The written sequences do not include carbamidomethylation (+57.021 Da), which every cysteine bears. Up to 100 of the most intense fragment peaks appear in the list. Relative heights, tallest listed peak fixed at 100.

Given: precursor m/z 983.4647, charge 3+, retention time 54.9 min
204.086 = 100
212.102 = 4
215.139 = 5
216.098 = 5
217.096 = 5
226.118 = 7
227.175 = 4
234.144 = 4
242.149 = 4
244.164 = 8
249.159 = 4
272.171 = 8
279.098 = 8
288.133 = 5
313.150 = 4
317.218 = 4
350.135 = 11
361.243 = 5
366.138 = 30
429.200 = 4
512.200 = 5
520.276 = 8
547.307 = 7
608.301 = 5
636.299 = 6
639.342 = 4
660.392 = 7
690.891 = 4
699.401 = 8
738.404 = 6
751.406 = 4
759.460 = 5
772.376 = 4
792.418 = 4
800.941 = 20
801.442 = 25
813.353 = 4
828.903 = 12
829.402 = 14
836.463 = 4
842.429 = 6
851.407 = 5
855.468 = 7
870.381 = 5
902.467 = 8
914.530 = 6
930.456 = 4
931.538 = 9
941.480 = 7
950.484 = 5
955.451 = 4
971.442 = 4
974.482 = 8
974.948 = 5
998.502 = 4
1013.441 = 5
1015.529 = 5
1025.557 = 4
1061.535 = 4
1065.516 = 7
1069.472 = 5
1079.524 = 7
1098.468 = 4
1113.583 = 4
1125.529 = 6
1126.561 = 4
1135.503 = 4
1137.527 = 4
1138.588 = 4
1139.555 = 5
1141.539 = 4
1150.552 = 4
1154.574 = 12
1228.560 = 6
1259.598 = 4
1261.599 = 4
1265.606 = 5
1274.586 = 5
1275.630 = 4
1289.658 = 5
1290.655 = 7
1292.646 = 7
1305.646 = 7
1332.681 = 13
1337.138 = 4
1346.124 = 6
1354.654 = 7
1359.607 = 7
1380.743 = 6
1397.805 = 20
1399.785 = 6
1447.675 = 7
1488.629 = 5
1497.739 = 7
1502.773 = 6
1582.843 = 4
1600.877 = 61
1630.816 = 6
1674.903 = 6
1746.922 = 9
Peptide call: VPGNVTAVLGETLK with an N-glycan of about 1550 Da, composition not settled, taking the precursor as the M+1 isotope peak
Certainty: good
Peak annotations: y3 361.24, y5 547.31, y6 660.39, y7 759.46, y9 931.54, b7 639.34, b8 738.40, b12 1138.59, y9-NH3 914.53, oxonium HexNAc 204.09, oxonium HexHexNAc 366.14, oxonium HexHexNAcFuc 512.20, Y0(2+) 699.40, Y1(2+) 800.94, Y2(2+) 902.47, Y0 1397.81, Y1 1600.88, Y1+Fuc 1746.92, Y1(2+)+i 801.44

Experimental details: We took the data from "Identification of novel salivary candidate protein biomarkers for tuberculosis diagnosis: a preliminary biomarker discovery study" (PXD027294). organism=Homo sapiens. The sample: material: saliva. Proteins were digested with trypsin. Spectra were acquired by HCD fragmentation; the instrument was Q Exactive.